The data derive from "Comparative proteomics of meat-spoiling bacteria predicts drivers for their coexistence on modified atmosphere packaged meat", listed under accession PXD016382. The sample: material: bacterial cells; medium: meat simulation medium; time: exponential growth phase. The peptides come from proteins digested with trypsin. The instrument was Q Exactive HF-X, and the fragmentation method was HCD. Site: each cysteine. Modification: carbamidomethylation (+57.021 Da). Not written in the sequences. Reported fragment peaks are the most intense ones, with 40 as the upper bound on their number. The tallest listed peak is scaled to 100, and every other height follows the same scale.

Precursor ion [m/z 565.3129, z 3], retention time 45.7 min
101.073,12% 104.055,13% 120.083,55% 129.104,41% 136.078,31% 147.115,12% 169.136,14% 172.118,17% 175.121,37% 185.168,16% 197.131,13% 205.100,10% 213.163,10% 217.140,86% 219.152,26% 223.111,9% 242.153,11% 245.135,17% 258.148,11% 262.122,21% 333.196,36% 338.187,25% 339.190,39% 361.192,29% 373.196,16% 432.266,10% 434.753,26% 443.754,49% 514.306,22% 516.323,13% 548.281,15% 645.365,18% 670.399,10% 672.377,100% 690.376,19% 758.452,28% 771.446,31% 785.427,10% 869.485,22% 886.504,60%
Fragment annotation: {"136.078": "imm. Y", "147.115": "y1", "223.111": "a2", "258.148": "y2-H2O"}
Best hit: YSAIVLNITDKEAEK
Conf.: 60%
Alternative assignments: RHERDEIIEELVR [10%]
Another sequence also explains some of the peaks.
Precursor neutral mass: 1692.917 Da